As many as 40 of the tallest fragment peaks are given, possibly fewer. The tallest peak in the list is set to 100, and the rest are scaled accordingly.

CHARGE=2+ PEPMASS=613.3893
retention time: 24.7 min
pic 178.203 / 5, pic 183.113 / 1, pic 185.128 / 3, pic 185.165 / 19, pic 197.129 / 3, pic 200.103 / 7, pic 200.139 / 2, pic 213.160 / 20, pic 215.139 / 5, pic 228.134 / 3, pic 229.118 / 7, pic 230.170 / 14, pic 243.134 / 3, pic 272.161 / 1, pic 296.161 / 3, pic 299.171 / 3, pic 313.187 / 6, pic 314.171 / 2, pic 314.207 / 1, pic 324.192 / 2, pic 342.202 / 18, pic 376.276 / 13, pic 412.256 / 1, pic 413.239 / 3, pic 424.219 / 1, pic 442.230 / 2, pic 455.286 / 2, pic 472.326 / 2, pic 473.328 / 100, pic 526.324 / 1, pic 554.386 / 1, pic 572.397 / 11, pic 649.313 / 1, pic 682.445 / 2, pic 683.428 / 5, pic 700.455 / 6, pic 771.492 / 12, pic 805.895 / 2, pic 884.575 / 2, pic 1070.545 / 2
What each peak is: {"376.276": "y1 +K[TMT6plex]", "473.328": "y2 +P", "572.397": "y3 +V", "700.455": "y4 +Q", "771.492": "y5 +A", "884.575": "y6 +I", "213.160": "b2 +LV", "342.202": "b3 +E", "455.286": "b4 +I", "526.324": "b5 +A", "554.386": "y3-H2O", "682.445": "y4-H2O", "683.428": "y4-NH3", "324.192": "b3-H2O", "185.165": "a2", "314.207": "a3", "185.128": "int IA", "197.129": "int VP", "200.103": "int AQ", "200.139": "int QV-CO", "215.139": "int EI-CO", "228.134": "int QV", "229.118": "int VE", "243.134": "int EI", "296.161": "int EIA-H2O", "299.171": "int AQV", "313.187": "int IAQ", "314.171": "int EIA", "412.256": "int IAQV", "413.239": "int VEIA", "442.230": "int EIAQ", "230.170": "intact tag"}
Best hit: LVEIAQVPK[TMT6plex] (firm)
Mods: a TMT 6/10/11-plex tag on K9 | Formula: C54[13C]4H101N12[15N]O15 | Precursor error: -0.3 ppm | Backbone bonds with an ion: 7 of 8 | Protein match: UTP--glucose-1-phosphate uridylyltransferase (Ugp2, Q91ZJ5) | Position in protein: 304-312 | Protein's organism: Mus musculus | Order not shown by the fragments: L1-V2

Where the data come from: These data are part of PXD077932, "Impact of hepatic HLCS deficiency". Derived from Mus musculus. Sample conditions: run type: fraction series; material: liver; genotype: Hlcs floxed; time: 24 h fasted; tmt mix: eGFP-injected control and iCre-injected Hlcs liver knockout; fraction: 1. The sample was digested using trypsin. Tandem mass spectra were obtained on Orbitrap Fusion Lumos by means of HCD fragmentation.